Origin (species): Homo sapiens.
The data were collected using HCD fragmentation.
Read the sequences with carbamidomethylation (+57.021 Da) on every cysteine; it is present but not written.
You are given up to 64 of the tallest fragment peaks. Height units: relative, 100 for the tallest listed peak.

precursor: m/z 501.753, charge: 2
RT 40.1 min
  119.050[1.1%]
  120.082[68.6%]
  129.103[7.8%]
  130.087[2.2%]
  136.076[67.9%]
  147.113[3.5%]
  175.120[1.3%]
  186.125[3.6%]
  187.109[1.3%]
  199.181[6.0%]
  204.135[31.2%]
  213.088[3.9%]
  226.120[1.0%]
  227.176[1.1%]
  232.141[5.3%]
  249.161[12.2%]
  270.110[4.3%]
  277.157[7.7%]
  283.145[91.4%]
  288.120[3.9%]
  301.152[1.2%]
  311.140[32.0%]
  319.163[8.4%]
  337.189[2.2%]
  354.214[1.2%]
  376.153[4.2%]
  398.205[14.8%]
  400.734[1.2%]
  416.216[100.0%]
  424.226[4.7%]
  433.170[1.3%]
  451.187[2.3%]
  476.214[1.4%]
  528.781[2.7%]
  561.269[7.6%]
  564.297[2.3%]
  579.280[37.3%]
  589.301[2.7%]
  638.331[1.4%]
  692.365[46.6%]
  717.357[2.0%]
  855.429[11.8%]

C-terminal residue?
K = lysine.

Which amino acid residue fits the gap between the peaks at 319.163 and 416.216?
The spacing of 97.053 matches proline (P), whose residue mass is 97.053.

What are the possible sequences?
{"FYLYPDGK": "high"}

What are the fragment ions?
416.216 = y4, 283.145 = a2, 120.082 = F immonium, 136.076 = Y immonium, 692.365 = y6, 579.280 = y5, 311.140 = b2, 204.135 = y2, 398.205 = y4-H2O, 249.161 = int. YL-CO, 855.429 = y7, 319.163 = y3, 129.103 = y1-H2O, 277.157 = int. YL, 561.269 = y5-H2O, 424.226 = b3, 270.110 = int. PDG, 376.153 = int. YPD, 213.088 = int. PD, 186.125 = y2-H2O, 147.113 = y1, 130.087 = y1-NH3, 187.109 = y2-NH3, 301.152 = y3-H2O